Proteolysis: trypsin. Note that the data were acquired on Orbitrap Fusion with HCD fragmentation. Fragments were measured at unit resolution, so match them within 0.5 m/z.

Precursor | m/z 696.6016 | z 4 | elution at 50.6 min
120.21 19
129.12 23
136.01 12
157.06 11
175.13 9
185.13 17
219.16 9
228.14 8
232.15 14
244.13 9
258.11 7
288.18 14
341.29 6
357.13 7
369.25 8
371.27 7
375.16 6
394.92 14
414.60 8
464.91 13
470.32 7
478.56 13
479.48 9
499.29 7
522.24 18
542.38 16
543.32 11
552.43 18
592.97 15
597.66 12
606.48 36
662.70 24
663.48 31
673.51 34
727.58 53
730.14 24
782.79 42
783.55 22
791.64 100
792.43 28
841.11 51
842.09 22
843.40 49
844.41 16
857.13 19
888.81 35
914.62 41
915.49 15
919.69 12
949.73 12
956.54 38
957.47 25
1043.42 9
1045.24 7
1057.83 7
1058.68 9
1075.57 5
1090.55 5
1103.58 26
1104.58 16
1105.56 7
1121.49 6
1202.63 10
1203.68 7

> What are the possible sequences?
SENRGELGIFVQEIQEGSVAHRDGR
Confidence: 99%

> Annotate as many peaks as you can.
m/z 120.21: imm F
m/z 157.06: y1-H2O
m/z 175.13: y1
m/z 232.15: y2
m/z 244.13: b4 2+
m/z 470.32: b4-NH3
m/z 542.38: y10 2+
m/z 552.43: b10 2+
m/z 606.48: y11 2+
m/z 662.70: y12 2+
m/z 673.51: b6
m/z 727.58: y13 2+
m/z 791.64: y14 2+
m/z 841.11: y15 2+
m/z 843.40: b8
m/z 844.41: b8 M+1
m/z 914.62: y16 2+
m/z 956.54: b9
m/z 957.47: b9 M+1
m/z 1075.57: a10
m/z 1103.58: b10
m/z 1104.58: b10 M+1
m/z 1202.63: b11
m/z 1203.68: b11 M+1

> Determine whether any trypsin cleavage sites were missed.
Missed cleavages: 2; C-terminal to R4 and R22.